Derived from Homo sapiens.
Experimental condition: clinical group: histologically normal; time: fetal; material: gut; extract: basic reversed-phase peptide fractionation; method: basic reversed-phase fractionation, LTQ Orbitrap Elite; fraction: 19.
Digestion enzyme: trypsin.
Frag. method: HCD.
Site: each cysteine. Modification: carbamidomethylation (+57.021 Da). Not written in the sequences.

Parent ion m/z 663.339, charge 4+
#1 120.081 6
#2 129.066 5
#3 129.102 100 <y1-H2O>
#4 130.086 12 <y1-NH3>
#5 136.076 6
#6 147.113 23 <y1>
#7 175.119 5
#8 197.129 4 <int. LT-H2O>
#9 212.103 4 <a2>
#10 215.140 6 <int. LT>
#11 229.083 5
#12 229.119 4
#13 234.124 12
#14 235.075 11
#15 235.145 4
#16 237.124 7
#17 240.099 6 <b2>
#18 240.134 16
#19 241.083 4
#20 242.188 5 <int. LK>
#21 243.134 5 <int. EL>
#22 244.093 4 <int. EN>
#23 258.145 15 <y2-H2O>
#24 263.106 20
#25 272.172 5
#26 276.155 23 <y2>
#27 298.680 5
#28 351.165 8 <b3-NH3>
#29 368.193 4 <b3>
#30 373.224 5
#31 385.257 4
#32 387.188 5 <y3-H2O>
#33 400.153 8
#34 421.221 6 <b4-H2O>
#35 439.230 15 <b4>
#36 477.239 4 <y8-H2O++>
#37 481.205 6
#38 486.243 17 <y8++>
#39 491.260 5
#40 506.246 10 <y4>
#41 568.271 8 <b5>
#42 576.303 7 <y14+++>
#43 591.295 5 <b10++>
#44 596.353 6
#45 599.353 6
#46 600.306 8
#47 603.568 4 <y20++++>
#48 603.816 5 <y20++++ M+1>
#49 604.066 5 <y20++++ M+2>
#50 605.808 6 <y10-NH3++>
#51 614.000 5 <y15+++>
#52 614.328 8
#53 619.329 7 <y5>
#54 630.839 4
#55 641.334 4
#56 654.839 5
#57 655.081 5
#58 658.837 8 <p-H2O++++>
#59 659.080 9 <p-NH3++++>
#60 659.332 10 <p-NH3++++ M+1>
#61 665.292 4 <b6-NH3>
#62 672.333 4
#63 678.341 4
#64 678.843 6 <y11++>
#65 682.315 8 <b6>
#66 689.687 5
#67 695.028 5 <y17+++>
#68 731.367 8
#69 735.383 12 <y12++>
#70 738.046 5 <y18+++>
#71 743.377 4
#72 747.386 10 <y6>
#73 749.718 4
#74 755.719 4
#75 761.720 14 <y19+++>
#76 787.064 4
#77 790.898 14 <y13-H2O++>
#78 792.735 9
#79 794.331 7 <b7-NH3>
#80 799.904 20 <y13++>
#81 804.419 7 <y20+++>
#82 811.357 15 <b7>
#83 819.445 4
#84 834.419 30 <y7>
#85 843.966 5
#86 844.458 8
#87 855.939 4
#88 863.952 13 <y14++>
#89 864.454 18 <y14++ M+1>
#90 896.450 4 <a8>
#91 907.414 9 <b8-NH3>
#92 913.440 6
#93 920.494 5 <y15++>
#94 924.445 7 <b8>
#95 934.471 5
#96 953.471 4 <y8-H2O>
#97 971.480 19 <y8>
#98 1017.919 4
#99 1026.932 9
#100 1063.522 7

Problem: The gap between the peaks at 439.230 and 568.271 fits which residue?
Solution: Observed difference: 129.041. Matching residue: glutamate (E). Residue mass: 129.043.

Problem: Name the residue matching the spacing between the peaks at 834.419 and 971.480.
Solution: Here the gap is 137.061, a match for histidine (H) with its residue mass of 137.059.

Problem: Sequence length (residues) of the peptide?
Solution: Length: 22 residues.

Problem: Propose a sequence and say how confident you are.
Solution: (-17.03)-QQKAENELKELEQKHSQLTEEK
Estimated confidence: 99%